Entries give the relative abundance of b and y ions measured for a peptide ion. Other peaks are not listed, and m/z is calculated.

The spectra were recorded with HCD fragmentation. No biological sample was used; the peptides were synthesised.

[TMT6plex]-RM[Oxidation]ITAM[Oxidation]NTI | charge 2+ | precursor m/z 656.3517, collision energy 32
132.102[10] [y1+]
233.150[57] [y2+]
347.193[12] [y3+]
374.223[10] [b4++]
386.271[18] [b1+]
409.741[15] [b5++]
483.259[23] [b6++]
540.281[67] [b7++]
565.265[3] [y5+]
590.804[100] [b8++]
646.391[8] [b3+]
747.438[7] [b4+]
818.476[10] [b5+]
965.511[7] [b6+]
1079.554[7] [b7+]

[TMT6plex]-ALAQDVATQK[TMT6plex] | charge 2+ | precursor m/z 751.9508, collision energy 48
301.207[100] [b1+]
376.276[25] [y1+]
414.291[49] [b2+]
485.328[26] [b3+]
504.334[11] [y2+]
605.382[9] [y3+]
613.387[11] [b4+]
676.419[6] [y4+]
728.414[57] [b5+]
775.488[4] [y5+]
827.482[9] [b6+]
898.520[5] [b7+]

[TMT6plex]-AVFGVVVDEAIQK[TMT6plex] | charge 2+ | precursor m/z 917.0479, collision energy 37
301.207[100] [b1+]
376.276[51] [y1+]
400.276[82] [b2+]
504.334[48] [y2+]
547.344[31] [b3+]
604.366[46] [b4+]
617.418[20] [y3+]
688.456[16] [y4+]
703.434[45] [b5+]
802.502[27] [b6+]
817.498[19] [y5+]
901.571[10] [b7+]
932.525[13] [y6+]
1016.598[15] [b8+]
1031.593[12] [y7+]
1130.662[12] [y8+]
1145.640[9] [b9+]
1216.677[9] [b10+]
1229.730[3] [y9+]
1286.752[8] [y10+]
1329.762[4] [b11+]
1433.820[8] [y11+]
1457.820[2] [b12+]
1532.889[3] [y12+]

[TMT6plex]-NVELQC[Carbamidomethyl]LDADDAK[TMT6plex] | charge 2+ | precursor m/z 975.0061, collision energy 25
344.213[21] [b1+]
376.276[20] [y1+]
443.282[27] [b2+]
447.313[100] [y2+]
562.340[50] [y3+]
572.324[49] [b3+]
677.367[10] [y4+]
685.408[32] [b4+]
748.404[60] [y5+]
813.467[31] [b5+]
863.431[20] [y6+]
973.497[13] [b6+]
976.515[14] [y7+]
1086.582[13] [b7+]
1136.546[26] [y8+]
1201.608[47] [b8+]
1264.604[16] [y9+]
1272.646[7] [b9+]
1377.688[22] [y10+]
1387.672[30] [b10+]
1502.699[51] [b11+]
1506.731[16] [y11+]
1573.737[7] [b12+]
1605.799[7] [y12+]

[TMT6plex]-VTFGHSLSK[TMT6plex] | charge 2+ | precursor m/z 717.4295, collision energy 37
329.239[92] [b1+]
376.276[100] [y1+]
430.286[56] [b2+]
463.308[62] [y2+]
553.314[11] [y8++]
576.392[45] [y3+]
577.355[32] [b3+]
634.376[36] [b4+]
663.424[78] [y4+]
771.435[31] [b5+]
800.483[26] [y5+]
857.504[49] [y6+]
858.467[38] [b6+]
971.551[15] [b7+]
1004.573[24] [y7+]
1058.583[9] [b8+]
1105.620[49] [y8+]

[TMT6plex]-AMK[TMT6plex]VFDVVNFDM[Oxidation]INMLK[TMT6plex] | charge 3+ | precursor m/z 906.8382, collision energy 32
301.207[4] [b1+]
376.276[30] [y1+]
444.791[8] [b4++]
489.360[23] [y2+]
518.325[5] [b5++]
575.838[100] [b6++]
620.400[15] [y3+]
625.373[37] [b7++]
674.907[38] [b8++]
731.928[44] [b9++]
734.443[47] [y4+]
805.462[18] [b10++]
847.527[14] [y5+]
862.976[53] [b11++]
936.494[19] [b12++]
993.036[4] [b13++]
994.563[7] [y6+]
1050.057[7] [b14++]
1109.590[7] [y7+]
1150.669[7] [b6+]
1249.738[10] [b7+]
1348.806[4] [b8+]
1370.701[4] [y9+]

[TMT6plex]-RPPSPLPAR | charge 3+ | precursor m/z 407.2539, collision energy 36
172.108[8] [y3++]
175.119[100] [y1+]
193.639[9] [b1++]
242.166[3] [b2++]
246.156[12] [y2+]
277.176[8] [y5++]
290.692[6] [b3++]
334.208[36] [b4++]
343.209[93] [y3+]
382.734[11] [b5++]
386.271[7] [b1+]
417.745[15] [y8++]
439.276[87] [b6++]
456.293[21] [y4+]
487.803[24] [b7++]
523.321[23] [b8++]
553.346[91] [y5+]
640.378[18] [y6+]
667.409[3] [b4+]
737.430[13] [y7+]
764.462[1] [b5+]
834.483[31] [y8+]
877.546[8] [b6+]

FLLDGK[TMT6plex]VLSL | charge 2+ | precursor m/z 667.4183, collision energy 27
132.102[6] [y1+]
219.134[34] [y2+]
261.160[100] [b2+]
332.218[19] [y3+]
374.244[17] [b3+]
431.286[8] [y4+]
452.279[17] [b6++]
480.800[6] [y7++]
489.271[15] [b4+]
501.813[76] [b7++]
537.342[49] [y8++]
558.355[41] [b8++]
593.884[6] [y9++]
788.544[4] [y5+]
845.566[32] [y6+]
903.550[16] [b6+]
960.593[57] [y7+]
1002.619[25] [b7+]
1073.677[50] [y8+]
1115.703[9] [b8+]

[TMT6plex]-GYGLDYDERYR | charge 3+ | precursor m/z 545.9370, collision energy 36
175.119[23] [y1+]
247.645[12] [y3++]
287.192[5] [b1+]
312.167[100] [y4++]
338.182[9] [y2+]
369.680[2] [y5++]
450.255[7] [b2+]
451.212[54] [y6++]
494.283[1] [y3+]
507.276[25] [b3+]
508.725[2] [y7++]
593.778[2] [y9++]
620.361[9] [b4+]
623.326[4] [y4+]
649.814[4] [b9++]
675.310[2] [y10++]
735.387[39] [b5+]
738.353[1] [y5+]
898.451[1] [b6+]
901.416[1] [y6+]
1013.478[13] [b7+]